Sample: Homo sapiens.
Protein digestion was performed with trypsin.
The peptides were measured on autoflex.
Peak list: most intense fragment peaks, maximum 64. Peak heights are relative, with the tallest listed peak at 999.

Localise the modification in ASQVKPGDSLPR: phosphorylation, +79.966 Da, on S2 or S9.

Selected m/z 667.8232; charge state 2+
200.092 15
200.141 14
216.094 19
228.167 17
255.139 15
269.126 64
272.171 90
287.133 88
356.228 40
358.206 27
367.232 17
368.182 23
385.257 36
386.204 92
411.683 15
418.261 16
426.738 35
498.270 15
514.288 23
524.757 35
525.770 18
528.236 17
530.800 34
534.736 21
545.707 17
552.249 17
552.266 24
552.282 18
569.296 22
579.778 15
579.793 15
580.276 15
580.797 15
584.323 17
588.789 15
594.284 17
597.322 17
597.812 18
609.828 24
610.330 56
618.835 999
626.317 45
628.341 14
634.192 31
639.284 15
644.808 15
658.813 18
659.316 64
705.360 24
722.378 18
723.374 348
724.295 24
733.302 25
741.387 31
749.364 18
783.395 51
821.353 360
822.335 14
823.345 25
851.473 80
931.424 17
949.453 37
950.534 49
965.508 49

S9 fits b3 at 287.133, b4 at 386.204 and y7 at 821.353; the alternative, S2, fails to. The peptide is ASQVKPGDS(ph)LPR; the site is S9.

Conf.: 99%
Marked peaks:
216.094 → int(SQ)
228.167 → int(VK)
255.139 → y2-NH3
269.126 → b3-H2O
272.171 → y2
287.133 → b3
356.228 → int(QVK)
358.206 → a4
385.257 → y3
386.204 → b4
514.288 → b5
524.757 → y9^2
552.249 → y4
569.296 → y5-H3PO4
579.793 → y10-H2O^2
580.276 → y10-NH3^2
588.789 → y10^2
618.835 → prec-H3PO4^2
626.317 → y6-H3PO4
658.813 → prec-H2O^2
659.316 → prec-NH3^2
723.374 → y7-H3PO4
724.295 → y6
783.395 → b8
821.353 → y7
851.473 → y8-H3PO4
931.424 → y8-H2O
949.453 → y8
950.534 → y9-H3PO4
965.508 → b10-H3PO4